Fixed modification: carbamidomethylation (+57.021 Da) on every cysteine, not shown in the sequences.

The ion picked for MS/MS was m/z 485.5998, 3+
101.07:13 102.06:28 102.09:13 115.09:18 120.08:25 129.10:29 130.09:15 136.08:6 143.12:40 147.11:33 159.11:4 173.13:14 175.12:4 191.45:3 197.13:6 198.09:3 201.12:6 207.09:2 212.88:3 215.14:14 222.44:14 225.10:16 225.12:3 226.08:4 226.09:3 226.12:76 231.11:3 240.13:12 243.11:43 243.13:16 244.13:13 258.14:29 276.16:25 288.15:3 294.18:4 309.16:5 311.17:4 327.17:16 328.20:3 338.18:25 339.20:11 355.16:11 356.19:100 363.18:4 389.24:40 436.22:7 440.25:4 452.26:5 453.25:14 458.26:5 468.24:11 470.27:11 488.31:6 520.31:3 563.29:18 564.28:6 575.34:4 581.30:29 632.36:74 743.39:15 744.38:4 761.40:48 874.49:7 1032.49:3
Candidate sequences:
1. QNLPQLEGSVLEK - high
Molecular formula: C63H107N17O22 | Calculated mass: 1453.7777 Da | Bonds covered: 11 of 12 | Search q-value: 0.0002 | Protein: Transketolase (BJF96_g2608, A0A2J8FS45) | Residues: 528-540 | Species: Verticillium dahliae | Observed mass: 1453.778 Da
Fragment matches:
m/z 147.11: y1+
m/z 276.16: y2+
m/z 389.24: y3+
m/z 488.31: y4+
m/z 575.34: y5+
m/z 632.36: y6+
m/z 761.40: y7+
m/z 874.49: y8+
m/z 243.11: b2+
m/z 356.19: b3+
m/z 453.25: b4+
m/z 581.30: b5+
m/z 129.10: y1-H2O+
m/z 130.09: y1-NH3+
m/z 258.14: y2-H2O+
m/z 743.39: y7-H2O+
m/z 744.38: y7-NH3+
m/z 225.10: b2-H2O+
m/z 226.08: b2-NH3+
m/z 338.18: b3-H2O+
m/z 436.22: b4-NH3+
m/z 563.29: b5-H2O+
m/z 564.28: b5-NH3+
m/z 101.07: a1+
m/z 328.20: a3+
m/z 215.14: internal LE-CO
m/z 225.12: internal LE-H2O
m/z 226.12: internal PQ
m/z 243.13: internal LE
m/z 244.13: internal GSV
m/z 339.20: internal LPQ
m/z 102.06: imm(E)

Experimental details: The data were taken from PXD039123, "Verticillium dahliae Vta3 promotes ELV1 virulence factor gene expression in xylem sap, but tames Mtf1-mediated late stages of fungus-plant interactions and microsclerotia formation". Sample from Verticillium dahliae JR2. Sample conditions: strain: JR2; material: mycelium; medium: potato dextrose medium; time: 5 days growth; extract: GFP-Trap pull-down eluate. Digestion: trypsin. Instrument | Q Exactive HF. The software merged each recognised isotope cluster into one peak at charge 1.